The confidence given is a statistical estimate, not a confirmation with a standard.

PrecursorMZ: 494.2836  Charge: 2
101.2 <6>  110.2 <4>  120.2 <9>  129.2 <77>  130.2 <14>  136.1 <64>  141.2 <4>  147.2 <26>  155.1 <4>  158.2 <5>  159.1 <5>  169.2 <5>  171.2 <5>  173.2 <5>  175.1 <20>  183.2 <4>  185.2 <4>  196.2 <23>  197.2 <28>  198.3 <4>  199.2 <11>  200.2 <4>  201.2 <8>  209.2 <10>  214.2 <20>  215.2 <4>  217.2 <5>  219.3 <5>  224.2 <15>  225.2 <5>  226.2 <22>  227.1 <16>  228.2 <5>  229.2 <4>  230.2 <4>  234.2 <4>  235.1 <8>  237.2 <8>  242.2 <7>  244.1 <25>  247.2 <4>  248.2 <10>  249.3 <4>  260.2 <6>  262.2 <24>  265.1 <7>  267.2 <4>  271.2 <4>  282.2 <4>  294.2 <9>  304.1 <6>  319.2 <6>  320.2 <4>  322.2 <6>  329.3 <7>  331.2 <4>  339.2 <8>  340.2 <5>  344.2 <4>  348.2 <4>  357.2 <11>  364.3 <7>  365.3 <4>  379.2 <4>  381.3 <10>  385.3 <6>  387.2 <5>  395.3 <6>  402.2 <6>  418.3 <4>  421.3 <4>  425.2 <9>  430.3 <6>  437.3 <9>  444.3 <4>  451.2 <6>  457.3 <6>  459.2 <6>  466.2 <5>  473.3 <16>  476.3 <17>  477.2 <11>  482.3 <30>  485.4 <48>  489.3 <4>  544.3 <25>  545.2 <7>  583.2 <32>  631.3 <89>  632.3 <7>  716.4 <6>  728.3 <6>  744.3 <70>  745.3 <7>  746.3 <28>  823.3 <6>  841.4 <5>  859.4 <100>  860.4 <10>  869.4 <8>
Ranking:
- KDISAANLR [99%]
Molecular formula: C41H74N14O14 | Calculated monoisotopic mass: 986.5509 Da | Error: +1.8 ppm | Share of listed intensity explained: 39% | Bond coverage: 7 of 8 | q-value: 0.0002 | Observed mass: 986.553 Da
Peaks accounted for:
  101.2 a1+
  175.1 y1+
  226.2 b2-H2O+
  244.1 b2+
  271.2 y2-NH3+
  329.3 a3+
  339.2 b3-H2O+
  357.2 b3+
  402.2 y3+
  444.3 b4+
  473.3 y4+
  485.4 prec-H2O++
  544.3 y5+
  545.2 y5+ 13C
  631.3 y6+
  632.3 y6+ 13C
  744.3 y7+
  745.3 y7+ 13C
  841.4 y8-H2O+
  859.4 y8+
  860.4 y8+ 13C

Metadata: Sample species: Salmonella phage SPN3US. Sample details: material: cells; medium: M9CA medium with glucose. Protease used: trypsin. MS/MS acquired on Orbitrap Fusion Lumos. MS2 resolution: low (0.5 m/z tolerance).